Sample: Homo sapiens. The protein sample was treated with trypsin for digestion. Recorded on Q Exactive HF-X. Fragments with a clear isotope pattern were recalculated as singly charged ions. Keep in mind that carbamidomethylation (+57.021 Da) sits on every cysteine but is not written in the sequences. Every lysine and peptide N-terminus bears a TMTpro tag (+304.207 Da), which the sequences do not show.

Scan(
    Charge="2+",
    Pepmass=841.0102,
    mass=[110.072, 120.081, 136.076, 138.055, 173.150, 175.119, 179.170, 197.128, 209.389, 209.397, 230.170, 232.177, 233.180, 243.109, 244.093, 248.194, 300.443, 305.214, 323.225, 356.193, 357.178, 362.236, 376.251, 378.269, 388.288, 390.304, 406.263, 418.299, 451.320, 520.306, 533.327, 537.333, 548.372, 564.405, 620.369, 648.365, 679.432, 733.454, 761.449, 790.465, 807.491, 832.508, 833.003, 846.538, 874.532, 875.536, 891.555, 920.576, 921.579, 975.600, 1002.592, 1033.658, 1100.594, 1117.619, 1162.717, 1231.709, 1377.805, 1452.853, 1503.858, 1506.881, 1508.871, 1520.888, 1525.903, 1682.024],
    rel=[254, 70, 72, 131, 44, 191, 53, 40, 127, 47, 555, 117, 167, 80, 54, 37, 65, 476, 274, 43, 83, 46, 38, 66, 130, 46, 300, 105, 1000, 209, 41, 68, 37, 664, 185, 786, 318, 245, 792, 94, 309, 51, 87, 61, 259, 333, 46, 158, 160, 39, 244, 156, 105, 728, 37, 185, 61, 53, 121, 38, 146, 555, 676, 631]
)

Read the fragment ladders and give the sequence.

Precursor neutral mass is 1680.006 Da (m/z 841.0102, charge state 2+).

Take water plus a proton (19.018) as the start and read the y series from the C-terminus:
y1 451.320: +432.302 = K(+304.21)
y2 564.405: +113.085 = L/I
y3 679.432: +115.027 = D
y4 807.491: +128.059 = Q
y5 920.576: +113.085 = L/I
y6 1033.658: +113.082 = L/I
From the final y ion to the full peptide (MH+): 647.36 = unidentified residues

b-ion series, N-terminus onward, starting at 1.007 (a proton):
b1 406.263: +405.256 = T with the terminal +304.21
b2 520.306: +114.043 = N
b3 648.365: +128.059 = Q
b4 761.449: +113.084 = L/I
b5 874.532: +113.083 = L/I
b6 1002.592: +128.060 = Q
b7 1117.619: +115.027 = D
MH+ - H2O - last b ion: 545.38 = maybe K(+304.21) + L/I; order not shown

So the match is TNQLLQDIK, and its mass works out to 1680.007 Da. Caveat: nothing in these steps tells L from I.

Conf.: 99%
Fragment assignments: internal-NQ = 243.109, internal-QD = 244.093, whole tag = 305.214, internal-NQL = 356.193, internal-LQD = 357.178, a(1) = 378.269, b(1) = 406.263, y(1) = 451.320, b(2) = 520.306, y(2) = 564.405, a(3) = 620.369, b(3) = 648.365, y(3) = 679.432, a(4) = 733.454, b(4) = 761.449, y(4)-NH3 = 790.465, y(4) = 807.491, a(5) = 846.538, b(5) = 874.532, y(5) = 920.576, y(5) iso1 = 921.579, b(6) = 1002.592, y(6) = 1033.658, b(7)-NH3 = 1100.594, b(7) = 1117.619